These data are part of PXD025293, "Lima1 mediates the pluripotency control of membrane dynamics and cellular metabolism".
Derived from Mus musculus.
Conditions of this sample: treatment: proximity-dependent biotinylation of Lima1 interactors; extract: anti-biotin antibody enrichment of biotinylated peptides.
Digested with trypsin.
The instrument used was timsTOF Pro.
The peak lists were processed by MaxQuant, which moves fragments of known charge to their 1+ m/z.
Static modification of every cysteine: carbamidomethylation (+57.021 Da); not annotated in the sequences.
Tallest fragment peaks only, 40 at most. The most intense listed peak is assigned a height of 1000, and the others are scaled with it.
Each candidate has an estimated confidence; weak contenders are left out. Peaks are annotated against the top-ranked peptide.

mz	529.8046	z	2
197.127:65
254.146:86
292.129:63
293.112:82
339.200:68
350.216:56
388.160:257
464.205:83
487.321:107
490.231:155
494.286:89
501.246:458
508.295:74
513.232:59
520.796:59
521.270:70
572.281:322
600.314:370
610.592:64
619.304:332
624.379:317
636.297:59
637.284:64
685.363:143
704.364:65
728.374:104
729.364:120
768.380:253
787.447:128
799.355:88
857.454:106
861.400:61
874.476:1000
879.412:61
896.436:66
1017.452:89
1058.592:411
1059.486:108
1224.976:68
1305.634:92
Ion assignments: 487.321 y4 | 624.379 y5 | 787.447 y6 | 874.476 y7 | 494.286 y8++ | 572.281 b5 | 685.363 b6 | 857.454 y7-NH3 | 254.146 b3-H2O | 520.796 p-H2O++ | 1058.592 p | 350.216 HLV internal | 388.160 SYH internal | 501.246 ISYH internal
Proposed peptides:
1) AISYHLVQK, 0.99
Formula: C49H79N13O13; Monoisotopic mass: 1057.5920 Da; Precursor mass error: +2.5 ppm; Protein: FAST kinase domain-containing protein 4 (Tbrg4, Q91YM4); Taxon: Mus musculus; Residues the ladder does not order: V7-K9